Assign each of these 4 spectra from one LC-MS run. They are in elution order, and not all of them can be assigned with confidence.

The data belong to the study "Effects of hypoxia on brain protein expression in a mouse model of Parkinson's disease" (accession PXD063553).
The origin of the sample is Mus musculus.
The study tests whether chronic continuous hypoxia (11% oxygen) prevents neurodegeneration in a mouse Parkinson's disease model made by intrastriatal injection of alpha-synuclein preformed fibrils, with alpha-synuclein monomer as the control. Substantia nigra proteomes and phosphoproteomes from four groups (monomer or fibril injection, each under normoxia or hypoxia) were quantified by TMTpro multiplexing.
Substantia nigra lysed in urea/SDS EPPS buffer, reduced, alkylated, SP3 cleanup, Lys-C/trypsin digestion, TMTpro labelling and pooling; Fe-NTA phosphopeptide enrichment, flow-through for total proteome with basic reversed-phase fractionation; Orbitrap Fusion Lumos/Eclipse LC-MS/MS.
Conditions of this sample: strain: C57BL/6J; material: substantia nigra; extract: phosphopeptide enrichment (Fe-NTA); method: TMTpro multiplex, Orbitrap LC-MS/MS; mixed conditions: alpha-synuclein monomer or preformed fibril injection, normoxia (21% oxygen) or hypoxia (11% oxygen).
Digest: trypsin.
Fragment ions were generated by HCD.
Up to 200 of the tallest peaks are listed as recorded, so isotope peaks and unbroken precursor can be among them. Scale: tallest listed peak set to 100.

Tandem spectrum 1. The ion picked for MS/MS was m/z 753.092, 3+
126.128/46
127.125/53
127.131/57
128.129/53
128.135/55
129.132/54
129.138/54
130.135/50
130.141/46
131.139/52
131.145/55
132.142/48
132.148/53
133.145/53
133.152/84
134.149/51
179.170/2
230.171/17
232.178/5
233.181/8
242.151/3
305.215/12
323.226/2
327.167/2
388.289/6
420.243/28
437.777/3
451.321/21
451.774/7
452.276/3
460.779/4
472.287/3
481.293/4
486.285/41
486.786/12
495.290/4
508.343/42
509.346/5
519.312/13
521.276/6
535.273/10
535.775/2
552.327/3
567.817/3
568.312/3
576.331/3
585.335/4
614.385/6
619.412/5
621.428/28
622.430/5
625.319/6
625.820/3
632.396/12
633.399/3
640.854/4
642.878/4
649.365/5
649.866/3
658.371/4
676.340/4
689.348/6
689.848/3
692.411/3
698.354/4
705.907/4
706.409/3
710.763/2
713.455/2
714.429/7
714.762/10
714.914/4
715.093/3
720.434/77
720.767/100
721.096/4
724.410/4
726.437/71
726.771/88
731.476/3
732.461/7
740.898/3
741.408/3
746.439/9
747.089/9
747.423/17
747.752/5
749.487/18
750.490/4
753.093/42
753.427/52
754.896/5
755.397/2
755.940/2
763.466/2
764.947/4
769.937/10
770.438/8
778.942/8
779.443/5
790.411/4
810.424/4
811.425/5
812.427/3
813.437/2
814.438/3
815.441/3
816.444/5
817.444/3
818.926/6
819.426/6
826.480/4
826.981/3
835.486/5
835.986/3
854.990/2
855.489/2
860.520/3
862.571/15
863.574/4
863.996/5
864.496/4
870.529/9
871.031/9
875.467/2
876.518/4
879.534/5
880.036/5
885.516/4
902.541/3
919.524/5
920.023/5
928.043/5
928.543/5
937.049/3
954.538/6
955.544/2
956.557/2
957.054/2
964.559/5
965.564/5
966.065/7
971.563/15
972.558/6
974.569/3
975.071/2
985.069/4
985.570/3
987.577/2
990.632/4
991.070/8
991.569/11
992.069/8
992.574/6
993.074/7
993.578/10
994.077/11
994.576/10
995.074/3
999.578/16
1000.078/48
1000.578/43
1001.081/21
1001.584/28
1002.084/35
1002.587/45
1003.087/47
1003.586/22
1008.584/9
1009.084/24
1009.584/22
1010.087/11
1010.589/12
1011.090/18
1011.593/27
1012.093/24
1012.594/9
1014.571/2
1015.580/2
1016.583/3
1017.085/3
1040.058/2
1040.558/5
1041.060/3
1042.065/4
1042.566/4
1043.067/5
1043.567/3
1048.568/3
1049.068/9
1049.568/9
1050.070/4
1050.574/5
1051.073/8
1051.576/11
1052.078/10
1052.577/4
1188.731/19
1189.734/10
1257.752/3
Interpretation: [+304.2071]-DVINRS[+79.9663]PTQLQLGK[+304.2071] (confident, 99%)
Explained intensity: 61% | Measured neutral mass: 2256.254 Da | Order not shown by the fragments: P7-T8
Peaks accounted for:
  126.13 reporter ion
  127.13 reporter ion
  127.13 reporter ion
  128.13 reporter ion
  128.14 reporter ion
  129.13 reporter ion
  129.14 reporter ion
  130.14 reporter ion
  130.14 reporter ion
  131.14 reporter ion
  131.15 reporter ion
  132.14 reporter ion
  132.15 reporter ion
  133.15 reporter ion
  133.15 reporter ion
  134.15 reporter ion
  242.15 int. QL
  305.22 intact tag
  327.17 int. PTQ
  420.24 b1
  451.32 y1
  451.77 b5++
  452.28 b5++ M+1
  486.29 b6-H3PO4++
  486.79 b6-H3PO4++ M+1
  508.34 y2
  509.35 y2 M+1
  519.31 b2
  535.27 b6++
  535.78 b6++ M+1
  568.31 int. PTQLQ
  585.34 b8-H3PO4++
  614.39 b3-H2O
  621.43 y3
  622.43 y3 M+1
  625.32 b8-H2O++
  625.82 b8-H2O++ M+1
  632.40 b3
  633.40 b3 M+1
  649.37 b9-H3PO4++
  649.87 b9-H3PO4++ M+1
  689.35 b9-H2O++
  689.85 b9-H2O++ M+1
  698.35 b9++
  705.91 b10-H3PO4++
  706.41 b10-H3PO4++ M+1
  720.43 parent-H3PO4+++
  720.77 parent-H3PO4+++ M+1
  721.10 parent-H3PO4+++ M+2
  731.48 y4-H2O
  732.46 y4-NH3
  746.44 b4
  747.09 parent-H2O+++
  747.42 parent-NH3+++
  747.75 parent-NH3+++ M+1
  749.49 y4
  750.49 y4 M+1
  753.09 parent+++
  753.43 parent+++ M+1
  754.90 b10++
  755.40 b10++ M+1
  769.94 b11-H3PO4++
  770.44 b11-H3PO4++ M+1
  818.93 b11++
  819.43 b11++ M+1
  826.48 b12-H3PO4++
  826.98 b12-H3PO4++ M+1
  854.99 b13-H3PO4++
  855.49 b13-H3PO4++ M+1
  862.57 y5
  863.57 y5 M+1
  870.53 y13-H3PO4++
  871.03 y13-H3PO4++ M+1
  875.47 b12++
  885.52 b5-NH3
  902.54 b5
  919.52 y13++
  920.02 y13++ M+1
  971.56 b6-H3PO4
  972.56 b6-H3PO4 M+1
  990.63 y6
  1188.73 y8
  1189.73 y8 M+1
  1257.75 y9-H3PO4

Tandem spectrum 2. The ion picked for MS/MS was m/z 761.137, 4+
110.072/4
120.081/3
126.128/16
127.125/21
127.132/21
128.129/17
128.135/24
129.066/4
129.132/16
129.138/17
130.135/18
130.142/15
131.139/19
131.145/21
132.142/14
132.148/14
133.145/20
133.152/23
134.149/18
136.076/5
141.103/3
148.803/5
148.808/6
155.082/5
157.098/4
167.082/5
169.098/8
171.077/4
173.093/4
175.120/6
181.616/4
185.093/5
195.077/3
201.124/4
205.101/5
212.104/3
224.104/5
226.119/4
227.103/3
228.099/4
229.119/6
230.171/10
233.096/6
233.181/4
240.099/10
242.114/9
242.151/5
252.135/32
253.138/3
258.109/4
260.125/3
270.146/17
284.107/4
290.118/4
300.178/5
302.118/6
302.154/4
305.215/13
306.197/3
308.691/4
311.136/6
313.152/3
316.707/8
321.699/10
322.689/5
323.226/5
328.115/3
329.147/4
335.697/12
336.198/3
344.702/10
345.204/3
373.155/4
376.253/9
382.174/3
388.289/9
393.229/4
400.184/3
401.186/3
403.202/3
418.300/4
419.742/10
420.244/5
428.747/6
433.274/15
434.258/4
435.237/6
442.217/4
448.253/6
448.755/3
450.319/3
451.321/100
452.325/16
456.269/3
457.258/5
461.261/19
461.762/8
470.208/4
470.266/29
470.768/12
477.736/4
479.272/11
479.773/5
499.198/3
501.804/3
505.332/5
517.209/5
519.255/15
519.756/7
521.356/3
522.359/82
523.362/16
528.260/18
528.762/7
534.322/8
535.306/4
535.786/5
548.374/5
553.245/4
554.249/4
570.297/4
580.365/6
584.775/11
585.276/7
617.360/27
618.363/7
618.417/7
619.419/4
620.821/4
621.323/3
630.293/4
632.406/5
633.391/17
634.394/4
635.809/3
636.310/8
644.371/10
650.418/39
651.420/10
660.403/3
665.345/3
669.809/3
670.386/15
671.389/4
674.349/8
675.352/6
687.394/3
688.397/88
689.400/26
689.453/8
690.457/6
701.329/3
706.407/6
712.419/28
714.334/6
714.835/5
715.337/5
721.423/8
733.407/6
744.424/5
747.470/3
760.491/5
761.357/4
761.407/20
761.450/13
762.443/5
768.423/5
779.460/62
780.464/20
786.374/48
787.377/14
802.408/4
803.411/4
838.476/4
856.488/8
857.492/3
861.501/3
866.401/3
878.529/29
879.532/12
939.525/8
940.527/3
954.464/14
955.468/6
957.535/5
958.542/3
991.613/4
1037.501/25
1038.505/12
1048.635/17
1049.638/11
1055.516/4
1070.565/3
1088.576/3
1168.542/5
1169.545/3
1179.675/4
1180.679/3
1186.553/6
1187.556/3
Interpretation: [+304.2071]-QTT[+79.9663]APATMSTAASGTTMGLVEQAK[+304.2071] (fairly confident, 90%) or [+304.2071]-QT[+79.9663]TAPATMSTAASGTTMGLVEQAK[+304.2071] (doubtful, 5%)
Explained intensity: 65% | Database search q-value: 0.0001 | Measured neutral mass: 3040.519 Da | Order not shown by the fragments: T3-A4, P5-A6, S9-T16
Peaks accounted for, taking the likeliest candidate:
  126.13 reporter ion
  127.13 reporter ion
  127.13 reporter ion
  128.13 reporter ion
  128.14 reporter ion
  129.13 reporter ion
  129.14 reporter ion
  130.14 reporter ion
  130.14 reporter ion
  131.14 reporter ion
  131.15 reporter ion
  132.14 reporter ion
  132.15 reporter ion
  133.15 reporter ion
  133.15 reporter ion
  134.15 reporter ion
  141.10 int. AP-CO
  155.08 int. AT-H2O
  169.10 int. AP
  173.09 int. AT
  201.12 int. VE-CO
  205.10 int. TM-CO
  229.12 int. VE
  233.10 int. TM
  240.10 int. EQ-H2O
  242.11 int. STA-H2O
  252.14 int. PAT-H2O
  253.14 int. PAT-H2O M+1
  258.11 int. EQ
  260.13 int. STA
  270.15 int. PAT
  290.12 int. TMG
  302.15 int. MGL
  305.22 intact tag
  311.14 int. EQA-H2O
  329.15 int. EQA
  401.19 int. PATM
  403.20 int. TMGL
  433.27 b1
  451.32 y1
  452.33 y1 M+1
  470.27 int. LVEQ
  505.33 y2-NH3
  522.36 y2
  523.36 y2 M+1
  534.32 b2
  617.36 b3-H3PO4
  618.36 b3-H3PO4 M+1
  632.41 y3-H2O
  633.39 y3-NH3
  634.39 y3-NH3 M+1
  650.42 y3
  651.42 y3 M+1
  688.40 b4-H3PO4
  689.40 b4-H3PO4 M+1
  761.45 y4-H2O
  779.46 y4
  780.46 y4 M+1
  786.37 b4
  787.38 b4 M+1
  856.49 b6-H3PO4
  857.49 b6-H3PO4 M+1
  861.50 y5-NH3
  866.40 b5-NH3
  878.53 y5
  879.53 y5 M+1
  954.46 b6
  955.47 b6 M+1
  957.54 b7-H3PO4
  958.54 b7-H3PO4 M+1
  991.61 y6
  1037.50 b7-H2O
  1038.51 b7-H2O M+1
  1048.64 y7
  1049.64 y7 M+1
  1055.52 b7
  1088.58 b8-H3PO4
  1168.54 b8-H2O
  1169.55 b8-H2O M+1
  1179.68 y8
  1180.68 y8 M+1
  1186.55 b8
  1187.56 b8 M+1

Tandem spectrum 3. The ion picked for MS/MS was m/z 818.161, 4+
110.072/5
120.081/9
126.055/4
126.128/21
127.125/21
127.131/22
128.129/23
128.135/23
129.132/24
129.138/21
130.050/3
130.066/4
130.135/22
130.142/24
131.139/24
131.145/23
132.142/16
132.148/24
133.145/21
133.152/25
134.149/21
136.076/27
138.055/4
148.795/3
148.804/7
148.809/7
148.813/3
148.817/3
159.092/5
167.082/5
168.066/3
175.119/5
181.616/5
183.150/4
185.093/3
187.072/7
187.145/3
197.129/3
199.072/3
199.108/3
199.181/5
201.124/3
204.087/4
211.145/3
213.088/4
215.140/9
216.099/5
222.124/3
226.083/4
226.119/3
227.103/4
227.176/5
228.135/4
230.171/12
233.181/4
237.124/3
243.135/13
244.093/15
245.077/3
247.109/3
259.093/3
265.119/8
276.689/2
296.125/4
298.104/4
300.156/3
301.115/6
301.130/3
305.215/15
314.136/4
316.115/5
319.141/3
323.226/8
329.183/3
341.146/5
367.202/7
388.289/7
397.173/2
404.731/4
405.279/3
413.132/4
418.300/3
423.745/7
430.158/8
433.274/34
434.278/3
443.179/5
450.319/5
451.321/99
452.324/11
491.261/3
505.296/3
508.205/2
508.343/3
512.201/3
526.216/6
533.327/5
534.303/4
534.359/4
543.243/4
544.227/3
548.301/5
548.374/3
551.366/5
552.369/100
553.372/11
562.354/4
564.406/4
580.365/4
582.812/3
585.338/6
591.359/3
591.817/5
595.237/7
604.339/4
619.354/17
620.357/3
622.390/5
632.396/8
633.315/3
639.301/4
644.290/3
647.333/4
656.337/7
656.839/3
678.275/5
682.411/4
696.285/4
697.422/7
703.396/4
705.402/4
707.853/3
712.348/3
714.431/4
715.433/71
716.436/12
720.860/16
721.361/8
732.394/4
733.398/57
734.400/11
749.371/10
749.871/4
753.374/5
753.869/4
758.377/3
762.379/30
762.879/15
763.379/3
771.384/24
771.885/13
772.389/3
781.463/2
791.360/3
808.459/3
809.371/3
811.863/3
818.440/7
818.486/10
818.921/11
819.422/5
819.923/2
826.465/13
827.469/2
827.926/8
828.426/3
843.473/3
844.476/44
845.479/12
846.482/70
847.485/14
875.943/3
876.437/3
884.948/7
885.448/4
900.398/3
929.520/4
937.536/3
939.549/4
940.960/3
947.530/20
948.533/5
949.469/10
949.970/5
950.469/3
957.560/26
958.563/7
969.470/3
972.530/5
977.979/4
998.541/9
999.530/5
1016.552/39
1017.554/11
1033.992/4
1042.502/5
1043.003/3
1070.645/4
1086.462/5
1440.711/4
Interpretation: [+304.2071]-QWNLTS[+79.9663]PSEETLNEGEILEYTK[+304.2071] (fairly confident, 95%)
Explained intensity: 68% | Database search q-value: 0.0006 | Measured neutral mass: 3268.615 Da | Order not shown by the fragments: S6-E16
Peaks accounted for:
  126.13 reporter ion
  127.13 reporter ion
  127.13 reporter ion
  128.13 reporter ion
  128.14 reporter ion
  129.13 reporter ion
  129.14 reporter ion
  130.14 reporter ion
  130.14 reporter ion
  131.14 reporter ion
  131.15 reporter ion
  132.14 reporter ion
  132.15 reporter ion
  133.15 reporter ion
  133.15 reporter ion
  134.15 reporter ion
  136.08 Imm-Y
  159.09 Imm-W
  167.08 int. PS-H2O
  185.09 int. PS
  187.07 int. EG
  187.15 int. LT-CO
  197.13 int. LT-H2O
  199.18 int. IL-CO
  215.14 int. LT
  216.10 int. NE-CO
  226.08 int. NE-H2O
  227.18 int. IL
  228.14 int. NL
  237.12 int. YT-CO
  243.14 int. EI
  244.09 int. NE
  247.11 int. YT-H2O
  259.09 int. EE
  265.12 int. YT
  276.69 y2++
  296.13 int. PSE-H2O
  298.10 int. EGE-H2O
  300.16 int. GEI
  301.12 int. NEG
  301.13 int. WN
  305.22 intact tag
  314.14 int. PSE
  316.12 int. EGE
  329.18 int. NLT
  405.28 a1
  430.16 int. NEGE
  433.27 b1
  434.28 b1 M+1
  443.18 int. PSEE
  451.32 y1
  452.32 y1 M+1
  534.36 y2-H2O
  544.23 int. PSEET
  552.37 y2
  553.37 y2 M+1
  591.36 a2
  619.35 b2
  620.36 b2 M+1
  697.42 y3-H2O
  705.40 a3
  715.43 y3
  716.44 y3 M+1
  733.40 b3
  734.40 b3 M+1
  818.49 a4
  826.47 y4-H2O
  827.47 y4-H2O M+1
  844.48 y4
  845.48 y4 M+1
  846.48 b4
  847.49 b4 M+1
  929.52 b5-H2O
  939.55 y5-H2O
  947.53 b5
  948.53 b5 M+1
  957.56 y5
  958.56 y5 M+1
  1016.55 b6-H3PO4
  1017.55 b6-H3PO4 M+1
  1070.65 y6

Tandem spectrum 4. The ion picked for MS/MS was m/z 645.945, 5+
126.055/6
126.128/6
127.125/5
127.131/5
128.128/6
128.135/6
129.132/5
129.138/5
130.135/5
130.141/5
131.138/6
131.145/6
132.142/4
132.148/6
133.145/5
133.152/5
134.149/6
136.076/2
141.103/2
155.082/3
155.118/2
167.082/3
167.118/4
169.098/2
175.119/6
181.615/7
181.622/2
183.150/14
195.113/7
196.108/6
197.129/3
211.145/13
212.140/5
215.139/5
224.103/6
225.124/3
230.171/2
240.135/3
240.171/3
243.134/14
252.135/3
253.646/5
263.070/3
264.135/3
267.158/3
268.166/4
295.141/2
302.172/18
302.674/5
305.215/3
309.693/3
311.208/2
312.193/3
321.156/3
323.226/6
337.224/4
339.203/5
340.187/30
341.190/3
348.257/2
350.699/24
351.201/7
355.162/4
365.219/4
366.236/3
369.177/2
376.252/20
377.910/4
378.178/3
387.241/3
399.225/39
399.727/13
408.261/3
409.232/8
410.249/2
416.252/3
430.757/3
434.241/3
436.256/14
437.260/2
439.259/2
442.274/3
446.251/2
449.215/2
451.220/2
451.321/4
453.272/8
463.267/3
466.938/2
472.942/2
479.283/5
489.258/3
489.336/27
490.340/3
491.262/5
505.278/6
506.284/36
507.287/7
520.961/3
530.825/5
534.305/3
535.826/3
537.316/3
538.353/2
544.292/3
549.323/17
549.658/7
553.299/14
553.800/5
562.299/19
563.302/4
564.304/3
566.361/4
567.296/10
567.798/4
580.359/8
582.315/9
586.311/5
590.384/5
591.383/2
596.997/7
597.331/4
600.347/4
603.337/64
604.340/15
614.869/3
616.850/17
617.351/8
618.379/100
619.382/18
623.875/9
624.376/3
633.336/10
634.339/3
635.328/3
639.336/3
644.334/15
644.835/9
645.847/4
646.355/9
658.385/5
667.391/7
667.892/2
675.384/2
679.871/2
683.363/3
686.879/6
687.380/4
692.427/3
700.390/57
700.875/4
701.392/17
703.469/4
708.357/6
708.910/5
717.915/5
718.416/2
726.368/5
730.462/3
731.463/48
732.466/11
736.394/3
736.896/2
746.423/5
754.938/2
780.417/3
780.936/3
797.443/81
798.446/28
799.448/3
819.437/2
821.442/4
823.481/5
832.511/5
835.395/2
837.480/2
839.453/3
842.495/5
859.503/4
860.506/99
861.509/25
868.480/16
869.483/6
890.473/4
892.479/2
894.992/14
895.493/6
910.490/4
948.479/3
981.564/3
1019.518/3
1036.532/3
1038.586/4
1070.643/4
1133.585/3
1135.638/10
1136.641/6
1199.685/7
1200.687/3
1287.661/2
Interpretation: [+304.2071]-ALELEPLELEGS[+79.9663]LAGSPPGLAPPPPPHR (tentative, 50%) or [+304.2071]-ALELEPLELEGSLAGS[+79.9663]PPGLAPPPPPHR (tentative, 45%)
Measured neutral mass: 3224.689 Da
Peaks accounted for, taking the likeliest candidate:
  126.13 reporter ion
  127.13 reporter ion
  127.13 reporter ion
  128.13 reporter ion
  128.14 reporter ion
  129.13 reporter ion
  129.14 reporter ion
  130.14 reporter ion
  130.14 reporter ion
  131.14 reporter ion
  131.15 reporter ion
  132.14 reporter ion
  132.15 reporter ion
  133.15 reporter ion
  133.15 reporter ion
  134.15 reporter ion
  141.10 int. AP-CO
  155.08 int. PG
  167.12 int. PP-CO
  169.10 int. AP
  175.12 y1
  183.15 int. PL-CO
  195.11 int. PP
  211.15 int. PL
  215.14 int. LE-CO
  225.12 int. LE-H2O
  243.13 int. LE
  252.14 int. PPG
  253.65 y4++
  268.17 int. PGL
  302.17 y5++
  302.67 y5++ M+1
  305.22 intact tag
  339.20 int. PGLA
  340.19 int. LEP
  341.19 int. LEP M+1
  348.26 a1
  350.70 y6++
  351.20 y6++ M+1
  365.22 int. PPGL
  376.25 b1
  399.23 y7++
  399.73 y7++ M+1
  409.23 y3
  436.26 int. PPGLA
  437.26 int. PPGLA M+1
  453.27 int. LEPL
  489.26 y4-NH3
  489.34 b2
  490.34 b2 M+1
  506.28 y4
  507.29 y4 M+1
  520.96 y16+++
  582.32 int. PLELE
  586.31 y5-NH3
  590.38 a3
  591.38 a3 M+1
  603.34 y5
  604.34 y5 M+1
  616.85 y12++
  617.35 y12++ M+1
  618.38 b3
  619.38 b3 M+1
  639.34 int. PLELEG
  679.87 y14-H2O++
  683.36 y6-NH3
  700.39 y6
  701.39 y6 M+1
  703.47 a4
  731.46 b4
  732.47 b4 M+1
  780.42 y7-NH3
  780.94 y16++
  797.44 y7
  798.45 y7 M+1
  799.45 y7 M+2
  832.51 a5
  842.50 b5-H2O
  860.51 b5
  861.51 b5 M+1
  868.48 y8
  869.48 y8 M+1
  981.56 y9
  1038.59 y10
  1070.64 b7
  1135.64 y11
  1136.64 y11 M+1
  1199.69 b8
  1200.69 b8 M+1